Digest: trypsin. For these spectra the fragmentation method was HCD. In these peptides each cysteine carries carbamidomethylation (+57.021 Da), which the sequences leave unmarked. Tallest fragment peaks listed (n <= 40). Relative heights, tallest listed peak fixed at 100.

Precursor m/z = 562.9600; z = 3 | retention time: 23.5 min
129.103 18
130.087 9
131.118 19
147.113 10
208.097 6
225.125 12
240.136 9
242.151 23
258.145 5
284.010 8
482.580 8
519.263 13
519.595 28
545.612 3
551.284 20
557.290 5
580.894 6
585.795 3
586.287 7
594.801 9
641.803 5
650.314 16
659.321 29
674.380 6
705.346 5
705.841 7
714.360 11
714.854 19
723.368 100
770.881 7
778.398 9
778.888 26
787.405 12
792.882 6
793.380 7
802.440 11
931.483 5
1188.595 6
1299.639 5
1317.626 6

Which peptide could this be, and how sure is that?
LQKEQEEQERLEK, fairly confident, 90%

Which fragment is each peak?
y(1)-H2O 129.103
y(1)-NH3 130.087
y(1) 147.113
b(2)-NH3 225.125
b(2) 242.151
y(2)-H2O 258.145
y(11)³⁺ 482.580
precursor-NH3³⁺ 557.290
y(9)-H2O²⁺ 585.795
y(9)-NH3²⁺ 586.287
y(9)²⁺ 594.801
y(10)-H2O²⁺ 650.314
y(10)²⁺ 659.321
y(5) 674.380
y(11)-H2O²⁺ 714.360
y(11)-NH3²⁺ 714.854
y(11)²⁺ 723.368
b(12)²⁺ 770.881
y(12)-H2O²⁺ 778.398
y(12)-NH3²⁺ 778.888
y(12)²⁺ 787.405
y(6) 802.440
y(7) 931.483
y(9) 1188.595
y(10)-H2O 1299.639
y(10) 1317.626